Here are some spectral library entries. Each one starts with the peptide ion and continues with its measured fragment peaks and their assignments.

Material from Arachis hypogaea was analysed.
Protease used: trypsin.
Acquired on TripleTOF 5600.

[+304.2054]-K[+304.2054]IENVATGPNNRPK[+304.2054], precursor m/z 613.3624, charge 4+
110.070 ... 23.4; 136.072 ... 17.1
141.096 ... 33.3; 143.094 ... 17.6
145.096 ... 23.2; 147.103 ... 18.9
161.111 ... 15.8; 201.177 ... 81.7
203.177 ... 16.1; 205.190 ... 17.3
219.187 ... 42.8; 244.090 ... 17.2
369.256 ... 40.2 = b1 2+; 419.252 ... 25.4
451.315 ... 60.2 = y1; 490.322 ... 17.7 = b3 2+
514.318 ... 20.4; 519.318 ... 18.1
534.317 ... 15.9; 548.371 ... 39.6 = y2
580.362 ... 16.1; 589.356 ... 14.5
619.387 ... 14.7; 676.420 ... 24.9
780.477 ... 19.9; 789.459 ... 19.6
792.422 ... 16.2 = y12-NH3 2+; 818.507 ... 100.0 = y4
818.529 ... 18.6; 850.583 ... 14.7 = b2
851.543 ... 15.8; 1093.651 ... 30.8
1093.686 ... 35.3 = b4; 1226.214 ... 68.8
1259.714 ... 15.8; 1263.770 ... 26.3 = b6
1633.933 ... 38.8; 1837.893 ... 17.7
2451.555 ... 24.9; 2452.461 ... 96.3
Reliability: 99%